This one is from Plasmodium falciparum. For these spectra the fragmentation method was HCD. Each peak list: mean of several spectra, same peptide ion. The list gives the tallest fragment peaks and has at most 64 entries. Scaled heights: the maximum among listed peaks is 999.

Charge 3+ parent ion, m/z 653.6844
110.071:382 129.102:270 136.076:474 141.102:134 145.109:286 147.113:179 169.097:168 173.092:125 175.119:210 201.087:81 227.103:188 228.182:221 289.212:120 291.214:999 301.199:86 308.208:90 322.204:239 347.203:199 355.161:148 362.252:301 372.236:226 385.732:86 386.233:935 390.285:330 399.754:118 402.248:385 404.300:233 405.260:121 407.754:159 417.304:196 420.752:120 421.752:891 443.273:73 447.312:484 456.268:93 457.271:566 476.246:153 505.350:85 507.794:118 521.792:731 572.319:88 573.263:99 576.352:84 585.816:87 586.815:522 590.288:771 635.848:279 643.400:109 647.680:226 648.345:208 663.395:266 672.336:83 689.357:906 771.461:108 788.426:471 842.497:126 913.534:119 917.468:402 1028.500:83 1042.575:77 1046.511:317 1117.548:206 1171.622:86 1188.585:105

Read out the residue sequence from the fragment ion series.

With m/z 653.6844 and charge 3+, the precursor has a neutral mass of 1958.031 Da.

Beginning at water plus a proton (19.018), read the y ions from the C-terminus:
y1 175.119: +156.101 = R
y3 347.203: +172.084 = a gap that may be A + T (this step gives no order)
y4 476.246: +129.043 = E
y5 590.288: +114.042 = N
y6 689.357: +99.069 = V
y7 788.426: +99.069 = V
y8 917.468: +129.042 = E
y9 1046.511: +129.043 = E
y10 1117.548: +71.037 = A
y11 1188.585: +71.037 = A
From the end of the y ladder to the whole peptide (MH+): 770.45 = a gap that this step does not resolve

b series, read from the N-terminus, starting from a proton (1.007):
b1 417.304: +416.297 = K(+144.10) with the terminal +144.10
b3 643.400: +226.096 = a gap that may be E + P (this step gives no order)
b4 771.461: +128.061 = Q
b5 842.497: +71.036 = A
b6 913.534: +71.037 = A
b7 1042.575: +129.041 = E
b8 1171.622: +129.047 = E

These steps get as far as [iTRAQ4plex]-K[iTRAQ4plex]{226.096}QAAEEVVNE{172.084}R, leaving the gaps open.

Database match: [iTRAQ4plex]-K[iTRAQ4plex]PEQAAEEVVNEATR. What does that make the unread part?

PE weighs 226.095, for the gap of 226.096.
AT weighs 172.085, for the gap of 172.084.
The whole peptide comes to 1958.031 Da, against 1958.031 measured.

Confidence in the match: 99%
Peak assignments:
386.233 → b4++
689.357 → y6
421.752 → b5++
590.288 → y5
521.792 → b7++
457.271 → b6++
788.426 → y7
917.468 → y8
1046.511 → y9
145.109 → intact tag
635.848 → b9++
322.204 → b3++
647.680 → precursor-H2O+++
175.119 → y1
1117.548 → y10
347.203 → y3
417.304 → b1
227.103 → internal PE
476.246 → y4
355.161 → internal PEQ
842.497 → b5
173.092 → internal AT
913.534 → b6
643.400 → b3
771.461 → b4
1188.585 → y11
573.263 → y5-NH3
1171.622 → b8
672.336 → y6-NH3
1028.500 → y9-H2O
201.087 → internal AE
1042.575 → b7